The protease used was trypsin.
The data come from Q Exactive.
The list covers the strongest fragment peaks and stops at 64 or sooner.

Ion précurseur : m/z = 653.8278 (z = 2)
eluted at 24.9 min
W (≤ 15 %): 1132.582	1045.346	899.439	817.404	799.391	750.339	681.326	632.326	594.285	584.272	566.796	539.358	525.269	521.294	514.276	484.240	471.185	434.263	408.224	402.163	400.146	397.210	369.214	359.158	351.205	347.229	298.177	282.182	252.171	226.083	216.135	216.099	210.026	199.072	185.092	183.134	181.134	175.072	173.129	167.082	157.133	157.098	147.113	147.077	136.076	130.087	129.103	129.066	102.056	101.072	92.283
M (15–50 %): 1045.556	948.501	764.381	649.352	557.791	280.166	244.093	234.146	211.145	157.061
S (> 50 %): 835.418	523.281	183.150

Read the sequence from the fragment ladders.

Neutral precursor mass: 1305.641 Da, from m/z 653.8278 at charge 2+.

In the y series, reading runs from the C-terminus and begins at water plus a proton (19.018):
y1 147.113: +128.095 = K
y2 234.146: +87.033 = S
y3 347.229: +113.083 = L/I
y4 434.263: +87.034 = S
y5 521.294: +87.031 = S
y6 649.352: +128.058 = Q
y7 764.381: +115.029 = D
y8 835.418: +71.037 = A
y9 948.501: +113.083 = L/I
y10 1045.556: +97.055 = P
y11 1132.582: +87.026 = S
Going from the last y ion to the whole peptide (MH+): 174.07 = a gap consistent with S + S

With a proton (1.007) as the starting point, the b ladder from the N-terminus reads:
b2 175.072: +174.065 = a gap consistent with S + S
b4 359.158: +184.086 = a gap (could be P + S, in either order)

That gives <gap 174.065>SPLADQSSLSK; these steps do not settle the rest. L = Leu or Ile.

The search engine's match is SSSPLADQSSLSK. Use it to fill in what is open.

- SS: calculated 174.064, observed 174.065
Calculated mass 1305.641 Da; observed 1305.641 Da.

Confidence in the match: 99%
What each peak is:
imm. Q	101.072
y1-H2O	129.103
y1-NH3	130.087
a2	147.077
y1	147.113
b2-H2O	157.061
int SP-CO	157.098
int SP-H2O	167.082
b2	175.072
int PL-CO	183.150
int SP	185.092
int PL	211.145
int QS	216.099
y2-H2O	216.135
y2	234.146
b3-H2O	244.093
int SPL-H2O	280.166
int PLA	282.182
int SPL	298.177
y3	347.229
b4	359.158
int SPLA	369.214
int PLAD	397.210
int ADQS	402.163
y4	434.263
y10-H2O++	514.276
y5	521.294
y10++	523.281
b6-H2O	525.269
y11-H2O++	557.791
y11++	566.796
y6-NH3	632.326
y6	649.352
y7	764.381
y8-H2O	817.404
y8	835.418
y9	948.501
y10	1045.556
y11	1132.582